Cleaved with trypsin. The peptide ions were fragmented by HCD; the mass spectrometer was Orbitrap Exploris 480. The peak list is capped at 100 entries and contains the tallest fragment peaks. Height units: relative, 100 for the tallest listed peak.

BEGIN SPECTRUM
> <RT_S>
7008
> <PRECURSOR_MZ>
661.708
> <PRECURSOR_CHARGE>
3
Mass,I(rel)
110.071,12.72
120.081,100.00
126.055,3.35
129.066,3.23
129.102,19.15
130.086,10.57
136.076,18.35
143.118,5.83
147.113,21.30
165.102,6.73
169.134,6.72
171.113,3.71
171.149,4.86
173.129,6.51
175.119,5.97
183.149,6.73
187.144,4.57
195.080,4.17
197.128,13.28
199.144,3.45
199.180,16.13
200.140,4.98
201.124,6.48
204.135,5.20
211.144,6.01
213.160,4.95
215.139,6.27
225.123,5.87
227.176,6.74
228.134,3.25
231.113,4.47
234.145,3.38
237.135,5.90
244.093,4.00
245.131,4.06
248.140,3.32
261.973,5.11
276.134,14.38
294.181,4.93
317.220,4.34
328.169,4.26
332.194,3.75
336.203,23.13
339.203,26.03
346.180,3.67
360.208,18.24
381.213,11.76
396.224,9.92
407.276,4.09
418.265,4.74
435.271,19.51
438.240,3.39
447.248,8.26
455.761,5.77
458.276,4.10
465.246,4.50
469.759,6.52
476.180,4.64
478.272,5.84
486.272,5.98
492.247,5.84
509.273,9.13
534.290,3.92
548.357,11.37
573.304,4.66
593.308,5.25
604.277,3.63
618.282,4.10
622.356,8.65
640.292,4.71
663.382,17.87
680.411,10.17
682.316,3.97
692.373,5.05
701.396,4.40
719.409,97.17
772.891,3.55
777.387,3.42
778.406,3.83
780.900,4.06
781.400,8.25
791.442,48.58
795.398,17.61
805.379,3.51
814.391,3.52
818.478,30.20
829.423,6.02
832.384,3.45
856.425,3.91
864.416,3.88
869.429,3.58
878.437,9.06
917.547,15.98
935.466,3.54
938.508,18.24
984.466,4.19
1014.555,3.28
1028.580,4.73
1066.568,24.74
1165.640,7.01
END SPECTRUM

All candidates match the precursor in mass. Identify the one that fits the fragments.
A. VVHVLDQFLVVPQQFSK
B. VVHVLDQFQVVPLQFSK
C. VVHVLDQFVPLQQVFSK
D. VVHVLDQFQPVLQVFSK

B
b and y ions with a match: 14 for A, 21 for B, 13 for C and 15 for D.

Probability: 0.99
Assignments: 110.07 immonium H, 120.08 immonium F, 129.10 y1-H2O, 130.09 y1-NH3, 147.11 y1, 169.13 internal VP-CO, 171.15 a2, 183.15 internal PL-CO, 197.13 internal VP, 199.14 b2, 200.14 internal QV-CO, 211.14 internal PL, 213.16 internal VL, 228.13 internal QV, 234.15 y2, 237.14 internal VH, 244.09 internal DQ, 248.14 internal QF-CO, 276.13 internal QF, 332.19 b6^2, 336.20 b3, 339.20 internal PLQ, 360.21 y6^2, 381.21 y3, 396.22 b7^2, 407.28 a4, 435.27 b4, 465.25 internal HVLD, 469.76 b8^2, 486.27 internal PLQF, 492.25 y4-NH3, 509.27 y4, 548.36 b5, 573.30 internal PLQFS, 622.36 y5, 663.38 b6, 701.40 y6-H2O, 719.41 y6, 791.44 b7, 818.48 y7, 917.55 y8, 938.51 b8, 1028.58 y9-NH3, 1066.57 b9, 1165.64 b10